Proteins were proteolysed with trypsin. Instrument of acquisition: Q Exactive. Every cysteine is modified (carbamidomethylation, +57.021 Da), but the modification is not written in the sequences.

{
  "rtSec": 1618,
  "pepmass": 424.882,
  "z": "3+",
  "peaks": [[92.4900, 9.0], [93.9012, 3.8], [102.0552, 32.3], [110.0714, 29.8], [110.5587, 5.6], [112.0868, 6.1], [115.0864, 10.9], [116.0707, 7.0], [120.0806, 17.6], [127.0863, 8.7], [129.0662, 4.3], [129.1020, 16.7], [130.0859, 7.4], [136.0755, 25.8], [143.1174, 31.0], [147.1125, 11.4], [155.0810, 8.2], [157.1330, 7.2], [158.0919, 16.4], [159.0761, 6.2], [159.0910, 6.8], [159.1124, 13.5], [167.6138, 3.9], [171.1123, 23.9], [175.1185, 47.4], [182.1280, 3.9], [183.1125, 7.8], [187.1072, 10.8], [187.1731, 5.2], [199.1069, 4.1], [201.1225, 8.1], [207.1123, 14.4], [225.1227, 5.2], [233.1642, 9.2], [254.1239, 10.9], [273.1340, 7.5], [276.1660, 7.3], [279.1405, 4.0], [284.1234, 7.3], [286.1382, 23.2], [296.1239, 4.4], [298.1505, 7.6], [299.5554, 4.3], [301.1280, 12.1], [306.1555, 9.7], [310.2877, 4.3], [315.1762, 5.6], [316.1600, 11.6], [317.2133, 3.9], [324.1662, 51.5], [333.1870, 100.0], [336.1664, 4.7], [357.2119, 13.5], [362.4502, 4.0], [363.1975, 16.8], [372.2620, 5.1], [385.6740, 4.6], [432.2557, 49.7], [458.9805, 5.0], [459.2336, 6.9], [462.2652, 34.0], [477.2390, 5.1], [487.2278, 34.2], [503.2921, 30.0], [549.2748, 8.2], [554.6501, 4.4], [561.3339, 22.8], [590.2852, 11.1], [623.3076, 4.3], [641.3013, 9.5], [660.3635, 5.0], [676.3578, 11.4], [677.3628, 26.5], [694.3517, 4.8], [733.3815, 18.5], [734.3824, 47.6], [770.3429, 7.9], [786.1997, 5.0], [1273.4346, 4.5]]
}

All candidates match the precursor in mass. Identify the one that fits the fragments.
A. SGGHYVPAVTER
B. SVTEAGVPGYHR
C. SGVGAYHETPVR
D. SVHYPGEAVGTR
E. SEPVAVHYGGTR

(D)

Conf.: 0.99
Annotation: immonium E at 102.0552; immonium H at 110.0714; immonium R-NH3 at 112.0868; int PG-CO at 127.0863; immonium Y at 136.0755; int PG at 155.0810; y1-NH3 at 158.0919; int GT at 159.0761; a2 at 159.1124; y1 at 175.1185; b2 at 187.1072; int HY-CO at 273.1340; y2 at 276.1660; int PGE at 284.1234; int HY at 301.1280; b3-H2O at 306.1555; y3-H2O at 315.1762; y3-NH3 at 316.1600; b3 at 324.1662; y3 at 333.1870; b7++ at 385.6740; y4 at 432.2557; a4 at 459.2336; b4 at 487.2278; y5 at 503.2921; b6 at 641.3013; b7 at 770.3429
Apparently also in the isolation window: LGDVVSTR (2+, m/z 423.74): b2 at 171.1123; b3 at 286.1382; y3 at 363.1975; y4 at 462.2652; y5 at 561.3339; y6 at 676.3578; y7 at 733.3815